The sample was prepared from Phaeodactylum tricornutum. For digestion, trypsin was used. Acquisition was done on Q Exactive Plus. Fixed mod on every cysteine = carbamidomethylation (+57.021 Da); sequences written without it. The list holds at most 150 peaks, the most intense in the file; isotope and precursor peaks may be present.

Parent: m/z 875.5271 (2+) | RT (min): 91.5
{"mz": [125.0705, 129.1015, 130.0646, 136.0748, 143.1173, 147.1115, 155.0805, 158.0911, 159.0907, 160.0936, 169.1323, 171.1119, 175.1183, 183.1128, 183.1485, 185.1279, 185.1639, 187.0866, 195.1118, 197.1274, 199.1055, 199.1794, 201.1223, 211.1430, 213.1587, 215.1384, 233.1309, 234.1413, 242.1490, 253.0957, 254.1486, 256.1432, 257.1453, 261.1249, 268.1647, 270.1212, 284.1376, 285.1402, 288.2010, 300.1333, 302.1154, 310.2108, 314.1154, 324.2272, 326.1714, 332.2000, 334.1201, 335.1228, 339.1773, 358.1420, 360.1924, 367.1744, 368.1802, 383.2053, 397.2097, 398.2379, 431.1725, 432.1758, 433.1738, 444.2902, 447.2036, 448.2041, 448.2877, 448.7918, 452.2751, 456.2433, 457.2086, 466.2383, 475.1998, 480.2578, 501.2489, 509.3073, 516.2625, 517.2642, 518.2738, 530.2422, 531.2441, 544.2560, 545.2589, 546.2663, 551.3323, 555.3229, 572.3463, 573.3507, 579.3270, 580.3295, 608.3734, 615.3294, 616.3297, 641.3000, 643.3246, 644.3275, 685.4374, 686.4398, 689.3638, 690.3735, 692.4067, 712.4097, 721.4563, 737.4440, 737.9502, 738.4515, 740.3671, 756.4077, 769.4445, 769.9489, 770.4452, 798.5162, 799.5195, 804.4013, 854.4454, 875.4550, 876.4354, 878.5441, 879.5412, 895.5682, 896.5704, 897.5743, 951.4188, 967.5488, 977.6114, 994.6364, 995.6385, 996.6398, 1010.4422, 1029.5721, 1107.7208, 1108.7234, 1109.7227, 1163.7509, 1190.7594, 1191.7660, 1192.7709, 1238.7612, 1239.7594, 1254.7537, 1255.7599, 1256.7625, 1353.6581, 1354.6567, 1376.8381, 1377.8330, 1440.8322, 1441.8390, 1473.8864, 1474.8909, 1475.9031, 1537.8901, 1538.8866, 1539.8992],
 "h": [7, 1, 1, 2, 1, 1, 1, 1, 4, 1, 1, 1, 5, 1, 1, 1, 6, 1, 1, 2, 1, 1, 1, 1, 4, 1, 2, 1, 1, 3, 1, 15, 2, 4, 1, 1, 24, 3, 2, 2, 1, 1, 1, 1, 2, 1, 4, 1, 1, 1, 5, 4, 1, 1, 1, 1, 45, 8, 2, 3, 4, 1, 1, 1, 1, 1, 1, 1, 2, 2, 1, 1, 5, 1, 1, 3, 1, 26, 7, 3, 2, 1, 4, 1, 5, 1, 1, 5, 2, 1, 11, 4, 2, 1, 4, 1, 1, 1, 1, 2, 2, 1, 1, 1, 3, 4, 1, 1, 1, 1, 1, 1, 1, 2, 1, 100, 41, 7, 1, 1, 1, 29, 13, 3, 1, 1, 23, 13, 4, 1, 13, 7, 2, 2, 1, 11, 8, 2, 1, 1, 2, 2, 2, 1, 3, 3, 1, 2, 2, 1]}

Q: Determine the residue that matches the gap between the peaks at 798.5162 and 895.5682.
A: The gap equals 97.0520 and corresponds to proline (P), which has a residue mass of 97.0528.

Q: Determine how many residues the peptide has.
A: Peptide length = 15 residues.

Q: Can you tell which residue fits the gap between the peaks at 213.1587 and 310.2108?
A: The match is proline (P): gap 97.0521, residue mass 97.0528.

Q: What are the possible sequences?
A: IVPWM[+15.9949]IVPLIQGVLR, very high, 99%

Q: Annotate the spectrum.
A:
y1-NH3	158.0911
immonium W	159.0907
immonium W M+1	160.0936
int VP-CO	169.1323
y1	175.1183
int PL-CO	183.1485
a2	185.1639
int VP	197.1274
int PL	211.1430
b2	213.1587
int M[+15.9949]I-CO	233.1309
int IQ	242.1490
int PW-CO	256.1432
int PW-CO M+1	257.1453
int M[+15.9949]I	261.1249
int PW	284.1376
int PW M+1	285.1402
y2	288.2010
b3	310.2108
int PLI	324.2272
int WM[+15.9949]	334.1201
int WM[+15.9949] M+1	335.1228
int M[+15.9949]IV	360.1924
int VPW	383.2053
int IQGV	398.2379
int PWM[+15.9949]	431.1725
int PWM[+15.9949] M+1	432.1758
y4	444.2902
int WM[+15.9949]I	447.2036
int WM[+15.9949]I M+1	448.2041
y8++	448.2877
y8++ M+1	448.7918
int PLIQG	509.3073
int VPWM[+15.9949]	530.2422
int VPWM[+15.9949] M+1	531.2441
int PWM[+15.9949]I	544.2560
int PWM[+15.9949]I M+1	545.2589
int PWM[+15.9949]I M+2	546.2663
y5-NH3	555.3229
y5	572.3463
y5 M+1	573.3507
b5-CH4SO	579.3270
b5-CH4SO M+1	580.3295
int PLIQGV	608.3734
a5	615.3294
a5 M+1	616.3297
b5	643.3246
b5 M+1	644.3275
y6	685.4374
y6 M+1	686.4398
b6-CH4SO	692.4067
y12-NH3++	712.4097
y13-CH4SO++	737.4440
y13-CH4SO++ M+1	737.9502
y13-CH4SO++ M+2	738.4515
b6	756.4077
y13++	769.4445
y13++ M+1	769.9489
y13++ M+2	770.4452
y7	798.5162
y7 M+1	799.5195
y8-NH3	878.5441
y8-NH3 M+1	879.5412
y8	895.5682
y8 M+1	896.5704
y8 M+2	897.5743
y9-NH3	977.6114
y9	994.6364
y9 M+1	995.6385
y9 M+2	996.6398
y10	1107.7208
y10 M+1	1108.7234
y10 M+2	1109.7227
y11-CH4SO	1190.7594
y11-CH4SO M+1	1191.7660
y11-CH4SO M+2	1192.7709
y11	1254.7537
y11 M+1	1255.7599
y11 M+2	1256.7625
y12-CH4SO	1376.8381
y12-CH4SO M+1	1377.8330
y12	1440.8322
y12 M+1	1441.8390
y13-CH4SO	1473.8864
y13-CH4SO M+1	1474.8909
y13-CH4SO M+2	1475.9031
y13	1537.8901
y13 M+1	1538.8866
y13 M+2	1539.8992

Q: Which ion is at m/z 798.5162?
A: m/z 798.5162 corresponds to y7, i.e. the last 7 residues (LIQGVLR), charge 1+.

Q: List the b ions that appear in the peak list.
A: b2, b3, b5 and b6.

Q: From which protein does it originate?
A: Iron starvation induced protein (ISIP2A, B7FYL2), residues 376 to 390.